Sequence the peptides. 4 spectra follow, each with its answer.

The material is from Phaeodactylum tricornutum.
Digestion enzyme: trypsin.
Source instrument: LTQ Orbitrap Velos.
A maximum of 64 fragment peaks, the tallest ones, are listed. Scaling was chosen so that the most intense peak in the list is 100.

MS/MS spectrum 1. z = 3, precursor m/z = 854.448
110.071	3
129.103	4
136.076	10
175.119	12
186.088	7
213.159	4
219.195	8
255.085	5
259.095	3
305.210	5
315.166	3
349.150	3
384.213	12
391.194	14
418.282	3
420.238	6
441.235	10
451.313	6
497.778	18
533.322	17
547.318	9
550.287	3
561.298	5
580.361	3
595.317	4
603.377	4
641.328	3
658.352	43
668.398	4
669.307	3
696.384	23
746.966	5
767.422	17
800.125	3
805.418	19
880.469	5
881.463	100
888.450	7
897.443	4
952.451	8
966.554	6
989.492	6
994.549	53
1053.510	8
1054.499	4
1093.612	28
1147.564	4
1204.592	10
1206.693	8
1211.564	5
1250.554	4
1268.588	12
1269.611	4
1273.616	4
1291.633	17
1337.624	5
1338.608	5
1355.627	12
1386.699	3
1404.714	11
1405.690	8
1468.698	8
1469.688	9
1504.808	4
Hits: {"[iTRAQ8plex]-DLYANIVLSGGTTM[Oxidation]FPGISER": 0.99}
Mods: an iTRAQ 8-plex tag on the N-terminus and oxidation on M14
Intensity explained: 74%
Fragment assignments:
y1+ 175.119
y3+ 391.194
y5+ 561.298
y6+ 658.352
y7+ 805.418
y8+ 952.451
y9+ 1053.510
y11+ 1211.564
y12+ 1268.588
y13+ 1355.627
y14+ 1468.698
b1+ 420.238
b2+ 533.322
b3+ 696.384
b4+ 767.422
b5+ 881.463
b6+ 994.549
b7+ 1093.612
b8+ 1206.693
y6-NH3+ 641.328
y8-CH4SO+ 888.450
y11-CH4SO+ 1147.564
y12-CH4SO+ 1204.592
y13-H2O+ 1337.624
y13-NH3+ 1338.608
y13-H2O++ 669.307
y14-CH4SO+ 1404.714
a3+ 668.398
a6+ 966.554
int(AN) 186.088
int(IV) 213.159
int(LSGG) 315.166
int(YAN) 349.150
imm. Y 136.076
whole tag 305.210

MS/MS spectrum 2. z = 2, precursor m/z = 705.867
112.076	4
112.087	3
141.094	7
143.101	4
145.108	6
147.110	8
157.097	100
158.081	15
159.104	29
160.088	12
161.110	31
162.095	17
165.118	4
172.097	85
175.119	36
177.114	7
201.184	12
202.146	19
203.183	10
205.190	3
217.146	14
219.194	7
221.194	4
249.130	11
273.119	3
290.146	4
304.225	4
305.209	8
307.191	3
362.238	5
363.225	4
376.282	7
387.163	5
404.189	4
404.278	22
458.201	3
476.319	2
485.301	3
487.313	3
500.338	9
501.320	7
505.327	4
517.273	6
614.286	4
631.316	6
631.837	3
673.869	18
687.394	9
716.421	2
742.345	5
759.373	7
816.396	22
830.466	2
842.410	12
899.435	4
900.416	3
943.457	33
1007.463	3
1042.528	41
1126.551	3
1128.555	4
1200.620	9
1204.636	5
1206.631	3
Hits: {"[iTRAQ8plex]-VTM[Oxidation]QNLNDR": 0.99}
Mods: an iTRAQ 8-plex tag on the N-terminus and oxidation on M3
Intensity explained: 25%
Fragment assignments:
y1+ 175.119
y2+ 290.146
y3+ 404.189
y4+ 517.273
y5+ 631.316
y6+ 759.373
y8+ 1007.463
b1+ 404.278
b2+ 505.327
y2-NH3+ 273.119
y3-NH3+ 387.163
y5-NH3+ 614.286
y6-NH3+ 742.345
y7-CH4SO+ 842.410
y8-CH4SO+ 943.457
b2-H2O+ 487.313
b4-CH4SO+ 716.421
b5-CH4SO+ 830.466
a1+ 376.282
parent-CH4SO++ 673.869
imm. R-NH3 112.087

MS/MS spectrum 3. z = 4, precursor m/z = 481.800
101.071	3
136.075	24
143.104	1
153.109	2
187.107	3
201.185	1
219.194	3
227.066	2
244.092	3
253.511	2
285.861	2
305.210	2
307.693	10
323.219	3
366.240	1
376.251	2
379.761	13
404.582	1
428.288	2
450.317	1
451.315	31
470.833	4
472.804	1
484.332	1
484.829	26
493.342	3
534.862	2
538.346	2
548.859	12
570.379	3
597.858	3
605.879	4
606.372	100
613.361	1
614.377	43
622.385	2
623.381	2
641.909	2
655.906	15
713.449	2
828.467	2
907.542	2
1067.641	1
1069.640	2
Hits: {"[iTRAQ8plex]-ALRLPLQDVYK[iTRAQ8plex]": 0.99}
Mods: an iTRAQ 8-plex tag on the N-terminus and an iTRAQ 8-plex tag on K11
Intensity explained: 86%
Protein's organism: Phaeodactylum tricornutum
Fragment assignments:
y1+ 451.315
y2+ 614.377
y2++ 307.693
y3+ 713.449
y4+ 828.467
b1+ 376.251
b3++ 323.219
b4++ 379.761
b5++ 428.288
b6++ 484.829
b7++ 548.859
b8++ 606.372
b9++ 655.906
b8-NH3++ 597.858
int(QD) 244.092
imm. Q 101.071
imm. Y 136.075
whole tag 305.210

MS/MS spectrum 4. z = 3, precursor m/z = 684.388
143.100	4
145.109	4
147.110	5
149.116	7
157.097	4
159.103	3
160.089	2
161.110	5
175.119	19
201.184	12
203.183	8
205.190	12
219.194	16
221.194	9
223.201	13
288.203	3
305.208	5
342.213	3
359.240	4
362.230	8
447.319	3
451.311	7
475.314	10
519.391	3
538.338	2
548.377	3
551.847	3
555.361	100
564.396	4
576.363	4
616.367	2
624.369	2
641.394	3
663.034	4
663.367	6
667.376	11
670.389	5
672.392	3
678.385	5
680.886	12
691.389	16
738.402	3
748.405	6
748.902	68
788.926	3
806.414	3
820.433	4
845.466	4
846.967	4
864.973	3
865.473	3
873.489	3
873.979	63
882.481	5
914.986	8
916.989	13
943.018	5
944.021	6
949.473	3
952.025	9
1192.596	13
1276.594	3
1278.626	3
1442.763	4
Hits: {"[iTRAQ8plex]-GLTDEEK[iTRAQ8plex]DPVALR": 0.99}
Mods: an iTRAQ 8-plex tag on the N-terminus and an iTRAQ 8-plex tag on K7
Intensity explained: 62%
Protein's organism: Phaeodactylum tricornutum
Fragment assignments:
y1+ 175.119
y2+ 288.203
y3+ 359.240
y5+ 555.361
y6+ 670.389
y7++ 551.847
y8++ 616.367
y9++ 680.886
y10++ 738.402
y11++ 788.926
y12++ 845.466
b1+ 362.230
b2+ 475.314
b3+ 576.363
b4+ 691.389
b5+ 820.433
b6+ 949.473
b8++ 748.902
b10++ 846.967
b11++ 882.481
y3-NH3+ 342.213
y5-NH3+ 538.338
b11-H2O++ 873.489
b11-NH3++ 873.979
a2+ 447.319
a3+ 548.377
parent-H2O+++ 678.385
int(DEEK[iTRAQ8plex]) 806.414